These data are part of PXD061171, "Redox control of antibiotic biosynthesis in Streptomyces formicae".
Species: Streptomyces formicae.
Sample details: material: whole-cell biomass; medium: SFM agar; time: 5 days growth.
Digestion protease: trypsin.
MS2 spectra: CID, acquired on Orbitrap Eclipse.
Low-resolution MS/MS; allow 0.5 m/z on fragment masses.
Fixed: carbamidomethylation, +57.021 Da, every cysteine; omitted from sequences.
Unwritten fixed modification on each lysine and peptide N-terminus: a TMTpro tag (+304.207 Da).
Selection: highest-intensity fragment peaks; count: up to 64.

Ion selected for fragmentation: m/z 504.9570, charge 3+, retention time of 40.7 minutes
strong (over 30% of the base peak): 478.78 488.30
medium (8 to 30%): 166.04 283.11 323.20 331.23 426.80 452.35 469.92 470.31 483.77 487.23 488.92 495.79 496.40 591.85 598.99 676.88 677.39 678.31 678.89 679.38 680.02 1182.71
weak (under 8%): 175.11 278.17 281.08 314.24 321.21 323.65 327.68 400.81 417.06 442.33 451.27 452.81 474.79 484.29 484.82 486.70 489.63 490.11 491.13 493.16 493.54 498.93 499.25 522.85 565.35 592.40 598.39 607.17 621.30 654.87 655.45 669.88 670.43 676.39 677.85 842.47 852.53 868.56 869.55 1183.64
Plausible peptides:
* HLVVDQADRR (prob. 98%)
Formula: C58[13C]7H110N20[15N]2O19 | Calculated mass: 1511.8493 Da | Cleavages seen: 5 of 9 | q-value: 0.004 | From protein: Nudix hydrolase domain-containing protein (KY5_7331c, A0A291QKW1) | Residues whose order the peaks leave open: V3-D5, Q6-D8
What each peak is:
* 166.04 = y2++
* 175.11 = y1
* 278.17 = b2++
* 323.20 = y5++
* 331.23 = y2
* 442.33 = b1
* 591.85 = b8++
* 669.88 = b9++
* 868.56 = b5
* 869.55 = b5 13C
* 1182.71 = b8
* 1183.64 = b8 13C